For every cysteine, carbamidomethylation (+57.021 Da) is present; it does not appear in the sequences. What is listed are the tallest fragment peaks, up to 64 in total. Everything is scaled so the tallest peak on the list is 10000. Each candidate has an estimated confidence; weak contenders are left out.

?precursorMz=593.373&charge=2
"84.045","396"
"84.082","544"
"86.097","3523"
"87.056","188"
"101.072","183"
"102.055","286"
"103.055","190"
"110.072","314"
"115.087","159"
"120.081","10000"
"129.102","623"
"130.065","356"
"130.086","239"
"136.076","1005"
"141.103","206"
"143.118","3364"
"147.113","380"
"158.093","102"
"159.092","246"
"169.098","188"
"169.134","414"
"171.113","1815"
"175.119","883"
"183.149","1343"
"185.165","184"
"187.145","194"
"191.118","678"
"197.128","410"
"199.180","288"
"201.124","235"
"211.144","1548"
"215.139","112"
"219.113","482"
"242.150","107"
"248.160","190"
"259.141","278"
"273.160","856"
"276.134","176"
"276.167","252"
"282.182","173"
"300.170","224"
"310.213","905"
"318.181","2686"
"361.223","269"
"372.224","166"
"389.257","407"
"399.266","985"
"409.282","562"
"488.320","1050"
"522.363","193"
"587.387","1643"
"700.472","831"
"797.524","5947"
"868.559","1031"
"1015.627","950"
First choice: GIFAPLVVITR
How sure: confident, 99%
Modifications: none | Molecular formula: C57H96N14O13 | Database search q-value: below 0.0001
Interpreted peaks:
120.081	Imm-F
797.524	y7
86.097	Imm-L/I
143.118	a2
318.181	b3
171.113	b2
587.387	y5
211.144	internal-PL
183.149	internal-PL-CO
488.320	y4
868.559	y8
399.266	y7²⁺
1015.627	y9
310.213	internal-PLV
175.119	y1
700.472	y6
191.118	internal-FA-CO
409.282	internal-PLVV
219.113	internal-FA
197.128	internal-IT-H2O
259.141	y2-NH3
276.167	y2
300.170	b3-H2O
141.103	internal-AP-CO
187.145	internal-IT-CO
522.363	internal-PLVVI
169.098	internal-AP
282.182	internal-APL
372.224	y3-NH3
215.139	internal-IT
158.093	y1-NH3

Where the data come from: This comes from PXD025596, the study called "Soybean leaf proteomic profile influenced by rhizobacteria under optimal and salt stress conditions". The sample is from Glycine max. Conditions of this sample: material: leaf; setting: growth chamber, vermiculite; time: 28 days after planting. The proteins underwent trypsin digestion. Measurements were performed with Q Exactive HF as the instrument.